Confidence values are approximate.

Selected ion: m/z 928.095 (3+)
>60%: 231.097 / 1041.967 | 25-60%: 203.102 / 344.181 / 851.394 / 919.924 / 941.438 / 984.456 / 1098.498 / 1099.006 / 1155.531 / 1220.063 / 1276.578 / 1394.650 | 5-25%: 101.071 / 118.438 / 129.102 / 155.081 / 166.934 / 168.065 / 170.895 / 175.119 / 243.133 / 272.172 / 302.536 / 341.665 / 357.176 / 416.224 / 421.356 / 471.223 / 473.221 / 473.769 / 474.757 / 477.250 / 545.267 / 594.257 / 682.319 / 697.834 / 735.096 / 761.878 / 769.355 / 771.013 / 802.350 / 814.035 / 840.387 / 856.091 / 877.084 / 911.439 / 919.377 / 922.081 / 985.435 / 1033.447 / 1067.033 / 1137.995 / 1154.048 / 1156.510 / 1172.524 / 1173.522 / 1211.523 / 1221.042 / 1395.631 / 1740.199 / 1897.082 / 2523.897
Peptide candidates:
#1 TELENLDESNDKPNEITASHEGSPR | 99%
Formula: C113H180N34O48
Theoretical neutral mass: 2781.2689 Da
Share of listed intensity explained: 70%
Bonds covered: 17 of 24
Organism: Marchantia polymorpha
Precursor neutral mass: 2781.263 Da
Fragment annotation: 231.097 -> b2; 1041.967 -> y19^2; 1155.531 -> y21^2; 1394.650 -> y13; 1220.063 -> y22^2; 1099.006 -> y20^2 iso1; 203.102 -> a2; 919.924 -> y17^2; 941.438 -> y9; 984.456 -> y18^2; 851.394 -> y23^3; 1276.578 -> y23^2; 344.181 -> b3; 1098.498 -> y20^2; 697.834 -> y13^2; 761.878 -> y14^2; 473.221 -> b4; 769.355 -> y7; 1211.523 -> y22-NH3^2; 682.319 -> y6; 357.176 -> LEN internal; 840.387 -> y8; 243.133 -> EL internal; 416.224 -> y4; 471.223 -> y9^2; 922.081 -> parent-H2O^3; 272.172 -> y2; 175.119 -> y1; 1033.447 -> y19-NH3^2; 341.665 -> y6^2; 545.267 -> y5

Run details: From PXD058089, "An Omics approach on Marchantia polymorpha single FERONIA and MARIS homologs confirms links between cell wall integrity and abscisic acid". Material from Marchantia polymorpha was analysed. Conditions of this sample: run type: fraction series; material: thallus with rhizoids; pooled conditions: Tak-1, Tak-2, Mpfer-1, Mpmri-1; extract: strong cation exchange fractionation; fraction: SCX fraction 7. The protease here was trypsin. Setup: Q Exactive Plus, HCD.